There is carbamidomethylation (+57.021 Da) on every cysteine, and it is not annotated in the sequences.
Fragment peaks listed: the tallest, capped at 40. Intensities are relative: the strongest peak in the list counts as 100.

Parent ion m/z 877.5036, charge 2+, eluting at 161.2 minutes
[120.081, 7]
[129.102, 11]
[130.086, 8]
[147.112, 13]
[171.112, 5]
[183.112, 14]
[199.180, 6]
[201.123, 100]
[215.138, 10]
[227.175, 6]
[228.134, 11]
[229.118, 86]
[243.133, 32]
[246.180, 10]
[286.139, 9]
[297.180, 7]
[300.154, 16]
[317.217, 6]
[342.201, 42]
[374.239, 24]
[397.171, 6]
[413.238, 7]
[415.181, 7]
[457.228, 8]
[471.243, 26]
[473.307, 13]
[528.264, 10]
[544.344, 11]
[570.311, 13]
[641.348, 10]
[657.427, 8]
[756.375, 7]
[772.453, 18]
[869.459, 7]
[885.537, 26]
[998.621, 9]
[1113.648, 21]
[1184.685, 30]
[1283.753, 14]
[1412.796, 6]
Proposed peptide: DLLEVADILDLAVGAVK
Reliability: 0.99
Formula: C79H136N18O26 | Theoretical neutral mass: 1752.9873 Da | Precursor error: +3.0 ppm | Share of listed intensity explained: 94% | Bonds covered: 15 of 16 | From protein: GrpE protein homolog (Bm2566, A0A0H5S2D7) | Position in protein: 151-167 | Species: Brugia malayi | Measured neutral mass: 1752.993 Da
Identified fragments: y1-H2O (129.102), y1-NH3 (130.086), y1 (147.112), internal VA (171.112), internal LL-CO (199.180), a2 (201.123), internal LE-CO (215.138), internal LL (227.175), internal AVG (228.134), b2 (229.118), internal LE (243.133), y2 (246.180), internal VAD (286.139), internal EVA (300.154), y3 (317.217), b3 (342.201), y4 (374.239), internal LEVA (413.238), internal EVAD (415.181), internal DILD (457.228), b4 (471.243), y5 (473.307), y6 (544.344), b5 (570.311), b6 (641.348), y7 (657.427), b7 (756.375), y8 (772.453), b8 (869.459), y9 (885.537), y10 (998.621), y11 (1113.648), y12 (1184.685), y13 (1283.753), y14 (1412.796)

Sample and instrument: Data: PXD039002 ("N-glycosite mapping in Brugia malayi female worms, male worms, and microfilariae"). Derived from Brugia malayi. Conditions of this sample: material: microfilariae; time: microfilariae; treatment: PNGase F deglycosylation in 18O water; extract: total tryptic peptides (no enrichment). The digest was prepared with trypsin. Spectra were acquired by HCD fragmentation; the instrument was Q Exactive.